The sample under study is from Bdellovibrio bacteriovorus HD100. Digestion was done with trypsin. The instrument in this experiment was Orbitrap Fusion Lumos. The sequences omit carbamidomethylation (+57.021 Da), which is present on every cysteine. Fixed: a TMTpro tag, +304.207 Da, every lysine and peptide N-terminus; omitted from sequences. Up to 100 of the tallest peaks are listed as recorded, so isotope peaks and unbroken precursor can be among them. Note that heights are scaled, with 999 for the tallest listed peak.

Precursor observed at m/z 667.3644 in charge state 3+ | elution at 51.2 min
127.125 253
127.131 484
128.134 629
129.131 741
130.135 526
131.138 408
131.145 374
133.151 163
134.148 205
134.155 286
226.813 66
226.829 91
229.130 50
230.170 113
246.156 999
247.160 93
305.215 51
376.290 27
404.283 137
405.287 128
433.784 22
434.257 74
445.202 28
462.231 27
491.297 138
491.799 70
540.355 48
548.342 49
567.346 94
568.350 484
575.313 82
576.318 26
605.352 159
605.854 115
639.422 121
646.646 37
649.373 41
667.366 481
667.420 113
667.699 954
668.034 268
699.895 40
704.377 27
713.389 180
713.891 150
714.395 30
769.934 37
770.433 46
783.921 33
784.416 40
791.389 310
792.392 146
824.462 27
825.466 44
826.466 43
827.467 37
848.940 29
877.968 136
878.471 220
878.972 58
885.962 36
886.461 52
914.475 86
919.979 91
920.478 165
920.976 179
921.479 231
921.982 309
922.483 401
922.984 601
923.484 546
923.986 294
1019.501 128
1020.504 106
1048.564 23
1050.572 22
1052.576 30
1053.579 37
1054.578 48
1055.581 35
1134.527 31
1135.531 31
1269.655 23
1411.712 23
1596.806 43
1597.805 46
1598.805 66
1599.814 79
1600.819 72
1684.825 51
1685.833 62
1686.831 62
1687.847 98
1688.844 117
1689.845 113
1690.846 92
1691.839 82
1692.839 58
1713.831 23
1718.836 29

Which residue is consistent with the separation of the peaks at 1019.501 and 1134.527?
The interval measures 115.026 and matches aspartate (D), residue mass 115.027.

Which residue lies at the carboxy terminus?
Arginine, i.e. R.

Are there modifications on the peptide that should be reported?
No, nothing to report.

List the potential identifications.
EKDIDSEITDAR 99%

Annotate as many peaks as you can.
127.125	reporter
127.131	reporter
128.134	reporter
129.131	reporter
130.135	reporter
131.138	reporter
131.145	reporter
133.151	reporter
134.148	reporter
134.155	reporter
229.130	y2-NH3
246.156	y2
247.160	y2+i
305.215	intact tag
433.784	b2(2+)
434.257	b1
445.202	y4-NH3
462.231	y4
491.297	b3(2+)
491.799	b3(2+)+i
575.313	y5
576.318	y5+i
605.352	b5(2+)
605.854	b5(2+)+i
667.366	prec(3+)
667.699	prec(3+)+i
668.034	prec(3+)+2i
713.389	b7(2+)
713.891	b7(2+)+i
714.395	b7(2+)+2i
769.934	b8(2+)
770.433	b8(2+)+i
783.921	y11(2+)
784.416	y11(2+)+i
791.389	y7
792.392	y7+i
877.968	b10(2+)
878.471	b10(2+)+i
878.972	b10(2+)+2i
1019.501	y9
1020.504	y9+i
1134.527	y10
1135.531	y10+i